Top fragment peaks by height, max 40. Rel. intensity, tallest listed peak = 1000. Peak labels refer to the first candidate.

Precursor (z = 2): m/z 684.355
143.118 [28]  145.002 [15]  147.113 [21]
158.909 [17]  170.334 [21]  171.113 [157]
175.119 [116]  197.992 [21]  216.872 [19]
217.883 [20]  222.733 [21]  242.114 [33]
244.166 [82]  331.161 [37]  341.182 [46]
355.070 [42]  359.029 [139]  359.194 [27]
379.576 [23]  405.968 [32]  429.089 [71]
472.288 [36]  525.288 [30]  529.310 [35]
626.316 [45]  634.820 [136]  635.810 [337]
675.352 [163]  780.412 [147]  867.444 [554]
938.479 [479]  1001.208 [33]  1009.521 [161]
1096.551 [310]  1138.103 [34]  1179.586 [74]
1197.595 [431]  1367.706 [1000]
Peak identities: y1 +R 175.119; y4 +SPL 472.288; y5 +G 529.310; y8 +GGH 780.412; y9 +S 867.444; y10 +A 938.479; y11 +A 1009.521; y12 +S 1096.551; y13 +T 1197.595; y14^2 +A 634.820; b2 +VA 171.113; b4 +TS 359.194; y13-18 1179.586; b4-18 341.182; a2 143.118; a3 244.166; p-18^2 675.352; p 1367.706; internal-GSP 242.114; internal-ATSA 331.161
Peptide candidates: {"VATSAASGGHGSPLR": "almost certain"}
Modifications: none
Elemental formula: C56H94N20O20
Cleavages seen: 10 of 14
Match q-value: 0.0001
Source protein: MAP7 domain-containing protein 2 (Map7d2, A2AG50)
Location: 304-318
Taxon: Mus musculus
Precursor neutral mass: 1366.695 Da

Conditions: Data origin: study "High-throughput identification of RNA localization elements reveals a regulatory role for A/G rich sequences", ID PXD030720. The biological source of the sample is Mus musculus. Digestion: trypsin. The peptides were measured on Q Exactive HF. Where isotope peaks gave a fragment's charge, it was converted to its singly charged m/z.